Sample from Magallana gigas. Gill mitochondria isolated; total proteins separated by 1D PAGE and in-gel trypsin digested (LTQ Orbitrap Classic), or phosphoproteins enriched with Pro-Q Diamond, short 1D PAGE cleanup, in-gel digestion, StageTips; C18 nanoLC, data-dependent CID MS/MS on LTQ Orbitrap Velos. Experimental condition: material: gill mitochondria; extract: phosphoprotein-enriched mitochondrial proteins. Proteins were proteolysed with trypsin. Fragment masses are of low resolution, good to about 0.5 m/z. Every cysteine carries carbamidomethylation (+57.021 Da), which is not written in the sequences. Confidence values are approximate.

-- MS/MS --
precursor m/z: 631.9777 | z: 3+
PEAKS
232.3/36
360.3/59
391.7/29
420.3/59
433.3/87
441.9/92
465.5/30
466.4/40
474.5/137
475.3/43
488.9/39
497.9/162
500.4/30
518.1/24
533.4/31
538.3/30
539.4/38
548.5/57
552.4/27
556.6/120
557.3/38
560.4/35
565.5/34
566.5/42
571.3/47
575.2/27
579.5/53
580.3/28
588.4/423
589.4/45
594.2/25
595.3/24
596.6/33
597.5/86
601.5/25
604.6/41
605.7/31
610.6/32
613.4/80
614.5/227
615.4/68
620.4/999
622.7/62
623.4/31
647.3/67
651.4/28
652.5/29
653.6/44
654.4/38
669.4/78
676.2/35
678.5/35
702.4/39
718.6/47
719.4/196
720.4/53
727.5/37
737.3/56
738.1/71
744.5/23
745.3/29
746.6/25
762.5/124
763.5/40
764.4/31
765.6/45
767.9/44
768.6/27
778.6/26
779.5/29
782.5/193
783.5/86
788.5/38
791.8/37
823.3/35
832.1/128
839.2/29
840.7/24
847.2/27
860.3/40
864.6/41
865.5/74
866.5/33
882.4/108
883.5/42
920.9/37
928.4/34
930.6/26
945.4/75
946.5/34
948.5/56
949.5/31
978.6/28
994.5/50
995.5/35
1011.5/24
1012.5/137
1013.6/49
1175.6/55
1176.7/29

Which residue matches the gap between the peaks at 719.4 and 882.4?
For a gap of 163.0, the match is tyrosine (Y), with residue mass 163.1.

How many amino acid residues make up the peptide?
A total of 16 residues.

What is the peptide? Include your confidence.
QALQDLLTEYMNNQGR (99%)

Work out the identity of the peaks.
y5 or b10 2+: 588.4
y6: 719.4
b7: 782.5
b9: 1012.5
y4: 474.5
b14 2+: 832.1
b5 or y9 2+: 556.6
y7: 882.4
y7 2+: 441.9
b8-H2O 2+: 433.3
b7 iso1: 783.5
b6: 669.4
b10: 1175.6
y6 iso1: 720.4
b9 iso1: 1013.6
y4 iso1: 475.3
y2: 232.3
b10 iso1: 1176.7
y8: 1011.5

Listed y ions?
y2, y4, y6, y7 and y8.

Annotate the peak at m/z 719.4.
At m/z 719.4 the ion is y6, which denotes the last 6 residues (MNNQGR), charge 1+.